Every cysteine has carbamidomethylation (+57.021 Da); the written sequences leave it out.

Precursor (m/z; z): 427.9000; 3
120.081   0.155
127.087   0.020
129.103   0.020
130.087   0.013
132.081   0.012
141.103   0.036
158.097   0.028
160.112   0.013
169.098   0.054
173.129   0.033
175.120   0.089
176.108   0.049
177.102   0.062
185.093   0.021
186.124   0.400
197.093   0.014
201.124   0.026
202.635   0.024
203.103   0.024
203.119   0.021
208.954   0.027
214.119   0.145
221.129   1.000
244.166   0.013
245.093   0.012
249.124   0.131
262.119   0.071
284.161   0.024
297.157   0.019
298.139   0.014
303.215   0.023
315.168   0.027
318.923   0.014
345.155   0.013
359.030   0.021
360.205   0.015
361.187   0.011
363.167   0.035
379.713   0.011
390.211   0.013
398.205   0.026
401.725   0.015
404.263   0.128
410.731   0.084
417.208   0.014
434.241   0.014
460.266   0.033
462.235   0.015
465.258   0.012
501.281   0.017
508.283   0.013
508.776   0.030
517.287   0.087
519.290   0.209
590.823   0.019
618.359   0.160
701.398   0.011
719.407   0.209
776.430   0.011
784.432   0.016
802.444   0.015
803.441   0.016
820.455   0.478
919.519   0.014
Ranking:
1. TFNVTTVDTKR (very high, 99%)
Mods: none; Theoretical neutral mass: 1280.6725 Da; Mass error: +4.4 ppm; Bond coverage: 10 of 10; Organism: Homo sapiens; Order taken from the database: none
Matched peaks:
175.120 → y1+
303.215 → y2+
404.263 → y3+
202.635 → y3++
519.290 → y4+
618.359 → y5+
719.407 → y6+
360.205 → y6++
820.455 → y7+
410.731 → y7++
919.519 → y8+
460.266 → y8++
517.287 → y9++
590.823 → y10++
249.124 → b2+
363.167 → b3+
462.235 → b4+
501.281 → y4-H2O+
701.398 → y6-H2O+
802.444 → y7-H2O+
401.725 → y7-H2O++
508.283 → y9-H2O++
508.776 → y9-NH3++
345.155 → b3-H2O+
221.129 → a2+
434.241 → a4+
173.129 → int. VT-CO
185.093 → int. TT-H2O
186.124 → int. NV-CO
201.124 → int. VT
203.103 → int. TT
214.119 → int. NV
262.119 → int. FN
297.157 → int. NVT-H2O
315.168 → int. NVT
361.187 → int. FNV
120.081 → imm(F)
803.441 → y7-H2O+ 13C

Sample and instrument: Material from Homo sapiens was analysed. Fragmentation was done with HCD.